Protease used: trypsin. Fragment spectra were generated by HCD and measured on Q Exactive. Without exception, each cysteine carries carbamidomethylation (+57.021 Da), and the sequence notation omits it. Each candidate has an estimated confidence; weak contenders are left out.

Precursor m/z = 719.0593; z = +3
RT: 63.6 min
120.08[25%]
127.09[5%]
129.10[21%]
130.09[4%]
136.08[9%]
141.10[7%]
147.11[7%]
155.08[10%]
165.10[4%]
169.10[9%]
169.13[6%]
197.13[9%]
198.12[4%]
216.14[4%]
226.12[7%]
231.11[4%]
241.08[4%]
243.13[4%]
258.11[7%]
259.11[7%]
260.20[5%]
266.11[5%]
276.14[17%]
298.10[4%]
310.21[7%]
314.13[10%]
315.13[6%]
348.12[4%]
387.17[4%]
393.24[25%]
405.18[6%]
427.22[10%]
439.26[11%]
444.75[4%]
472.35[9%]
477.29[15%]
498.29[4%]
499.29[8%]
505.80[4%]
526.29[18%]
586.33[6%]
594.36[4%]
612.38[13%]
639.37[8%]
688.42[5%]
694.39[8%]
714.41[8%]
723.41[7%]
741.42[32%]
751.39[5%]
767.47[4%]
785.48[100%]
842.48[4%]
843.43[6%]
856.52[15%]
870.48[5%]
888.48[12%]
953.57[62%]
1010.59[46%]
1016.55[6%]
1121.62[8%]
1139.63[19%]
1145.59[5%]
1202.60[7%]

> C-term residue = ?
The residue is lysine (K).

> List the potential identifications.
SSKPVIEFQEGPAPTDLVIK [99%]

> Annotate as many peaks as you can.
  120.08 imm(F)
  127.09 internal GP-CO
  129.10 y1-H2O+
  130.09 y1-NH3+
  141.10 internal PA-CO
  147.11 y1+
  155.08 internal GP
  169.10 internal PA
  169.13 internal PV-CO
  197.13 internal PV
  198.12 internal SK-H2O
  216.14 internal SK
  226.12 internal GPA
  243.13 internal IE
  258.11 internal QE
  260.20 y2+
  276.14 internal FQ
  310.21 internal PVI
  314.13 internal PTD
  315.13 internal QEG
  387.17 internal EFQ-H2O
  393.24 y7++
  405.18 internal EFQ
  427.22 internal PTDL
  439.26 internal PVIE
  444.75 b8++
  472.35 y4+
  477.29 y9++
  499.29 b5+
  505.80 y10++
  526.29 internal PTDLV
  594.36 b6-H2O+
  612.38 b6+
  639.37 internal PTDLVI
  688.42 y6+
  723.41 b7-H2O+
  741.42 b7+
  767.47 y7-H2O+
  785.48 y7+
  856.52 y8+
  870.48 b8-H2O+
  888.48 b8+
  953.57 y9+
  1010.59 y10+
  1016.55 b9+
  1121.62 y11-H2O+
  1139.63 y11+
  1145.59 b10+
  1202.60 b11+

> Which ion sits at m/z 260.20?
That peak, m/z 260.20, is y2+: the last 2 residues (IK), charge 1+.

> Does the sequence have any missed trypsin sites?
Zero missed sites.

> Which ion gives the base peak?
m/z 785.48 is identified as y7+, representing the last 7 residues (PTDLVIK), charge 1+.

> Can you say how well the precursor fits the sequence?
The m/z should be 719.0597 in theory, so the error is -0.5 ppm.